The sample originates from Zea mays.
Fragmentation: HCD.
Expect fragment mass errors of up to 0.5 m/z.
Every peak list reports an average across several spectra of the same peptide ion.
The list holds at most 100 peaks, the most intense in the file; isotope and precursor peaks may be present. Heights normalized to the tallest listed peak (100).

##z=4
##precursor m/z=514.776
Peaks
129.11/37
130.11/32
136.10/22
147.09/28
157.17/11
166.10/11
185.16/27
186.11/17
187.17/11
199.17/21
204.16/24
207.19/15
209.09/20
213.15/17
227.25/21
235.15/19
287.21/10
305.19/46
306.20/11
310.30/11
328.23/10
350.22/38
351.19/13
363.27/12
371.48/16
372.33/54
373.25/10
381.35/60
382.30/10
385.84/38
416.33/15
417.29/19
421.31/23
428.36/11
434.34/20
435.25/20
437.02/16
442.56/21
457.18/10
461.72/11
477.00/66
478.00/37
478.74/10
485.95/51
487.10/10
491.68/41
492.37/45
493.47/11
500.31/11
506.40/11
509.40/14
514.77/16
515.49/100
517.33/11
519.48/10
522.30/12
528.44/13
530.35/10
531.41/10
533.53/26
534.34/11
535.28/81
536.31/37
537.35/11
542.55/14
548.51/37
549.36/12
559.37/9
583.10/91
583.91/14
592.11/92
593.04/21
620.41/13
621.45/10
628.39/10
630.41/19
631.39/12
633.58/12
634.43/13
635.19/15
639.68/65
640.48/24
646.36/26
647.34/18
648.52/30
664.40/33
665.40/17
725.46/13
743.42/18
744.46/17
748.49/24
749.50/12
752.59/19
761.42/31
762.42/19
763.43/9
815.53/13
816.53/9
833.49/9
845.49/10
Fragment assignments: 147.09 -> y1 | 204.16 -> y2 | 305.19 -> y3 | 535.28 -> y5 | 664.40 -> y6 | 761.42 -> y7 | 381.35 -> y7 2+ | 213.15 -> b2 | 350.22 -> b3 | 421.31 -> b4 | 620.41 -> b6 | 748.49 -> b7 | 845.49 -> b8 | 491.68 -> b9 2+ | 548.51 -> b10 2+ | 592.11 -> b11 2+ | 648.52 -> b12 2+ | 129.11 -> y1-H2O | 287.21 -> y3-H2O | 185.16 -> a2 | 351.19 -> b3 13C | 536.31 -> y5 13C | 665.40 -> y6 13C | 749.50 -> b7 13C | 762.42 -> y7 13C
Best hit: IVHAAQQPHLSIPETETGK, probability 0.99
Share of listed intensity explained: 35%